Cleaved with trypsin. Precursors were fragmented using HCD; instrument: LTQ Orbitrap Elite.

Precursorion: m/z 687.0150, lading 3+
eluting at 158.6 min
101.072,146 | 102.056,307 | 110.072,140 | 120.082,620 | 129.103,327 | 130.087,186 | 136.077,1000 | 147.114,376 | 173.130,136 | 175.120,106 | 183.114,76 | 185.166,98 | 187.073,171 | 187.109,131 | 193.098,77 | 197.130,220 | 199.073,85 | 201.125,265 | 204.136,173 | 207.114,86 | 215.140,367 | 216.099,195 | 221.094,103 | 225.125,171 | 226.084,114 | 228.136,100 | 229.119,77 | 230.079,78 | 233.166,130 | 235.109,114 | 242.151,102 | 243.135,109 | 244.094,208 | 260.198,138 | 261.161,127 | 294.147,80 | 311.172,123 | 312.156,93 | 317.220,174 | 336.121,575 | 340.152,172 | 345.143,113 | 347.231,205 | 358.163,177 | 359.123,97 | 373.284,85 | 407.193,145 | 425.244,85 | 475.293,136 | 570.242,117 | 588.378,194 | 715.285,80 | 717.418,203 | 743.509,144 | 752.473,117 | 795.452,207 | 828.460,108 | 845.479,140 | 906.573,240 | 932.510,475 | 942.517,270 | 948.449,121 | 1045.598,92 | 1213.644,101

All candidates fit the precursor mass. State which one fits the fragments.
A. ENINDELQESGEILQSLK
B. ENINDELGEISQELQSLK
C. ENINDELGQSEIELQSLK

The answer is ENINDELGEISQELQSLK, option B.

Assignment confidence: confident
Marked peaks: 101.072 Imm-Q | 102.056 a(1) | 129.103 y(1)-18 | 130.087 y(1)-17 | 147.114 y(1) | 216.099 a(2) | 226.084 b(2)-18 | 244.094 b(2) | 260.198 y(2) | 340.152 b(3)-17 | 345.143 internal SQE | 347.231 y(3) | 358.163 internal DEL | 359.123 internal NDE | 475.293 y(4) | 588.378 y(5) | 717.418 y(6) | 828.460 y(7)-17 | 845.479 y(7) | 932.510 y(8) | 1045.598 y(9) | 1213.644 y(11)-18